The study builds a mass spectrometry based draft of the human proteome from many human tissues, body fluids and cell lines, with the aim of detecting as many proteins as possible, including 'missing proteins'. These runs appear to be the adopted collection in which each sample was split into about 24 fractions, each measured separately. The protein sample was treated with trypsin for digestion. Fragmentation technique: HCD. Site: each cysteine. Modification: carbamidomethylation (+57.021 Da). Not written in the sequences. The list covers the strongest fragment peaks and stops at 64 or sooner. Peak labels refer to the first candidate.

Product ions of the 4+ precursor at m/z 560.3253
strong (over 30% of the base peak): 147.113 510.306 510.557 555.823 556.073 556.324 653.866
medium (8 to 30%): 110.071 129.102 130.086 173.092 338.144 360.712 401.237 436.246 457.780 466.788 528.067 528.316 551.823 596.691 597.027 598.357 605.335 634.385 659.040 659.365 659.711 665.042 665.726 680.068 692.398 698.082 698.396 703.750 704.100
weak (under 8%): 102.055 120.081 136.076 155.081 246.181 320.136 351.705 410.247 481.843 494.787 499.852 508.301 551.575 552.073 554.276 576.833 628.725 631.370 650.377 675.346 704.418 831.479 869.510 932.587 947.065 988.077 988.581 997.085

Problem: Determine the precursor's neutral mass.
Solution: 2237.272 Da = 4 × (m/z − 1.00728).

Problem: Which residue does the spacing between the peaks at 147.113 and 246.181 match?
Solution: Peak-to-peak difference 99.068; matches valine (V), residue mass 99.068.

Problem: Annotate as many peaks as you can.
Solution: y1 +K 147.113; y2 +V 246.181; y10 2+ 508.301; y11 2+ +H 576.833; y12 2+ +G 605.335; y13 2+ +P 653.866; y13 3+ 436.246; y17 3+ 596.691; y18 3+ +I 634.385; y19 3+ +H 680.068; y19 4+ 510.306; y20 3+ +A 703.750; y20 4+ 528.067; b3 +EAH 338.144; b6 2+ +ILR 360.712; b7 2+ +V 410.247; b8 2+ +L 466.788; b19 3+ 665.042; y1-H2O 129.102; y1-NH3 130.086; b3-H2O 320.136; b6-H2O 2+ 351.705; b7-H2O 2+ 401.237; b8-H2O 2+ 457.780; a1 102.055; a2 173.092; precursor-H2O 4+ 555.823; precursor-NH3 4+ 556.073; internal PG 155.081; imm(H) 110.071; y19 4+ M+1 510.557; y20 4+ M+1 528.316; precursor-NH3 4+ M+1 556.324; y17 3+ M+1 597.027

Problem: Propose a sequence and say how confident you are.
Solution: EAHILRVLPGHSAGPRTVTVK (99%)